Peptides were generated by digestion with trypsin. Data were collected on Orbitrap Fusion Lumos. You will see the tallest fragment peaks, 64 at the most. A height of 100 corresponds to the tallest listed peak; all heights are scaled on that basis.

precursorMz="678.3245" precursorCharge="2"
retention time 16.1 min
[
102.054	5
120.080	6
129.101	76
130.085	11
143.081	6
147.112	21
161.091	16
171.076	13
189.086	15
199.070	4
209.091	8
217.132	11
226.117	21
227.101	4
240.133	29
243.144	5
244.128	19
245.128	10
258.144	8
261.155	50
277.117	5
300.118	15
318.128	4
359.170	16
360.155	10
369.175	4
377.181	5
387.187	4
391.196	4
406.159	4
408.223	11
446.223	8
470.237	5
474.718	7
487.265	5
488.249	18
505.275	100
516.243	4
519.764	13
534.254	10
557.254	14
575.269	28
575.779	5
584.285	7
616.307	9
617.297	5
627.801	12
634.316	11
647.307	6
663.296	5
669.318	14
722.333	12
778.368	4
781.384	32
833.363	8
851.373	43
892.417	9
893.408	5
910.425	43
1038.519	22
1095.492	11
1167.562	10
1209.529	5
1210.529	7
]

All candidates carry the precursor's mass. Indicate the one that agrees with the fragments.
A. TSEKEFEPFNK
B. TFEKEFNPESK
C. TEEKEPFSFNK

Best fit: A
Matches among the b and y ions: 22 for A, 3 for B and 7 for C.

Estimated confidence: almost certain
Fragment assignments: 102.054 is immonium E, 120.080 is immonium F, 129.101 is y1-H2O, 130.085 is y1-NH3, 147.112 is y1, 161.091 is a2, 171.076 is b2-H2O, 189.086 is b2, 209.091 is internal EP-H2O, 217.132 is internal PF-CO, 227.101 is internal EP, 240.133 is internal EK-H2O, 243.144 is y2-H2O, 244.128 is y2-NH3, 245.128 is internal PF, 258.144 is internal EK, 261.155 is y2, 277.117 is internal EF, 300.118 is b3-H2O, 318.128 is b3, 359.170 is internal PFN, 369.175 is internal EKE-H2O, 387.187 is internal EKE, 391.196 is y6 2+, 406.159 is internal EFE, 408.223 is y3, 446.223 is b4, 474.718 is b8 2+, 487.265 is y4-H2O, 488.249 is y4-NH3, 505.275 is y4, 519.764 is y8 2+, 534.254 is internal EKEF, 557.254 is b5-H2O, 575.269 is b5, 584.285 is y9 2+, 616.307 is y5-H2O, 627.801 is y10 2+, 634.316 is y5, 669.318 is precursor-H2O 2+, 722.333 is b6, 781.384 is y6, 833.363 is b7-H2O, 851.373 is b7, 892.417 is y7-H2O, 893.408 is y7-NH3, 910.425 is y7, 1038.519 is y8, 1095.492 is b9, 1167.562 is y9, 1209.529 is b10, 1210.529 is b10 M+1